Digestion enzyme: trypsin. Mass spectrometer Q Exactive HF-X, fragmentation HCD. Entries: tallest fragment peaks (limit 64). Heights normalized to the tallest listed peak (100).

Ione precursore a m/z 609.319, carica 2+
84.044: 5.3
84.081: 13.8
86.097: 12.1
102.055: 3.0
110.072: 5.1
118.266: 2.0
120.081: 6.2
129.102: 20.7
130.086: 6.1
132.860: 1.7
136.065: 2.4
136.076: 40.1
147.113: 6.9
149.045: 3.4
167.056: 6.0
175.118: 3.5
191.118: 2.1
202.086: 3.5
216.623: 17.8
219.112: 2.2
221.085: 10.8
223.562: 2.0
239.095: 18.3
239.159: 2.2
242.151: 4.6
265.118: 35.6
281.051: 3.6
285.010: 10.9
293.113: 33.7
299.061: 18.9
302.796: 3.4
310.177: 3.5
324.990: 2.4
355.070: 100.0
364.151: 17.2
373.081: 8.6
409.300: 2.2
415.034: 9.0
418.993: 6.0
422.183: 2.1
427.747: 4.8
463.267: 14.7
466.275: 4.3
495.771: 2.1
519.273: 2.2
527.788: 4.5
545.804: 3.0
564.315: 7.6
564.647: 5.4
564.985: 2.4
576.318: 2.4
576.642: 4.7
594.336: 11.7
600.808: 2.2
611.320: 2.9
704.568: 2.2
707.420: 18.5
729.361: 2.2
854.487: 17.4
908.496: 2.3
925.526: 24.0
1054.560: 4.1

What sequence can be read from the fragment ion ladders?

The precursor has m/z 609.319 and charge 2+, which gives a neutral mass of 1216.623 Da.

y ladder, read from the C-terminal end, beginning with water plus a proton (19.018):
y1 147.113: +128.095 = K
y2 310.177: +163.064 = Y
y3 466.275: +156.098 = R
y4 594.336: +128.061 = Q
y5 707.420: +113.084 = L/I
y6 854.487: +147.067 = F
y7 925.526: +71.039 = A
y8 1054.560: +129.034 = E
Delta mass, final y ion to intact peptide (MH+): 163.07 = Y

b series (read from the N-terminus; start 1.007, a proton):
b2 293.113: +292.106 = a gap consistent with E + Y
b3 364.151: +71.038 = A

We match the spectrum to YEAFLQRYK, calculated mass 1216.624 Da. The masses do not tell L from I, so that choice is not read from the ladders.

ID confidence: almost certain, 99%
Labelled peaks: 84.044 imm. E-18, 84.081 imm. K-17, 86.097 imm. L/I, 102.055 imm. E, 120.081 imm. F, 129.102 y1-18, 130.086 y1-17, 136.076 imm. Y, 147.113 y1, 191.118 AF-28 internal, 219.112 AF internal, 242.151 LQ internal, 265.118 a2, 293.113 b2, 310.177 y2, 364.151 b3, 427.747 y6^2, 463.267 y7^2, 466.275 y3, 519.273 y8-17^2, 527.788 y8^2, 594.336 y4, 600.808 parent-17^2, 707.420 y5, 854.487 y6, 908.496 y7-17, 925.526 y7, 1054.560 y8